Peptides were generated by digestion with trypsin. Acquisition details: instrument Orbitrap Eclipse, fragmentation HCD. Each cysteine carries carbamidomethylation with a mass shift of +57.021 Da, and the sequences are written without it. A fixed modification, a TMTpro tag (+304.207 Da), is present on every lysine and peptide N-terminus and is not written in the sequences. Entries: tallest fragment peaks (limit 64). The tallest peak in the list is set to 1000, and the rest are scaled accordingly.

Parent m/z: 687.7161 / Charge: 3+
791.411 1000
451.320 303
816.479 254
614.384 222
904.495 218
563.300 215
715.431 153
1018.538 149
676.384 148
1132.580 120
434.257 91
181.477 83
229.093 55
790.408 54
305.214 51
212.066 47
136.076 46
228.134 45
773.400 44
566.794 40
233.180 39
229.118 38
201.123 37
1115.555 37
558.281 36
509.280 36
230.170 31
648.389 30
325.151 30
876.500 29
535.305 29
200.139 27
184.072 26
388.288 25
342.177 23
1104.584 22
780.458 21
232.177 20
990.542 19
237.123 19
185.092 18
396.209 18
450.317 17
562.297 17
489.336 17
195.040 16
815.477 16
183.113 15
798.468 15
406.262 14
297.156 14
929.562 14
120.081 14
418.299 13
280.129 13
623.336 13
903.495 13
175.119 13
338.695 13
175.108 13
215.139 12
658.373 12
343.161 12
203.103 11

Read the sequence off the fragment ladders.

Since the precursor at m/z 687.7161 has charge 3+, its neutral mass is 2060.126 Da.

The y ladder begins at 19.018 (water plus a proton) and is read from the C-terminus:
y1 451.320: +432.302 = K(+304.21)
y2 614.384: +163.064 = Y
y3 715.431: +101.047 = T
y4 816.479: +101.048 = T
y5 929.562: +113.083 = L/I
From the last y ion to the intact peptide (MH+): 1131.57 = a gap of unknown composition

Reading from the N-terminal end, the b series starts at a proton (1.007):
b1 434.257: +433.250 = maybe E, after taking off the terminal +304.21
b2 563.300: +129.043 = E
b3 676.384: +113.084 = L/I
b4 791.411: +115.027 = D
b5 904.495: +113.084 = L/I
b6 1018.538: +114.043 = N
b7 1132.580: +114.042 = N

Combined: (433.250 Da)ELDLNNLTTYK. These steps give only the mass of each gap. Leu and Ile weigh the same, so both are written L.

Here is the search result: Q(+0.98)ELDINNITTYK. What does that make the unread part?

433.250 = (+304.21)-Q(+0.98) (calculated 433.250)
The whole peptide comes to 2060.129 Da, against 2060.126 measured.

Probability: 99%
Peak identities:
136.076: imm. Y
175.108: int(TT-CO)
185.092: int(TT-H2O)
200.139: int(IN-CO)
201.123: int(LD-CO)
203.103: int(TT)
215.139: int(IT)
228.134: int(IN)
229.093: int(NN)
229.118: int(LD)
305.214: intact tag
342.177: int(INN)
343.161: int(DIN)
406.262: a1
434.257: b1
451.320: y1
535.305: a2
563.300: b2
614.384: y2
648.389: a3
658.373: b3-H2O
676.384: b3
715.431: y3
773.400: b4-H2O
791.411: b4
798.468: y4-H2O
816.479: y4
876.500: a5
904.495: b5
929.562: y5
990.542: a6
1018.538: b6
1104.584: a7
1115.555: b7-NH3
1132.580: b7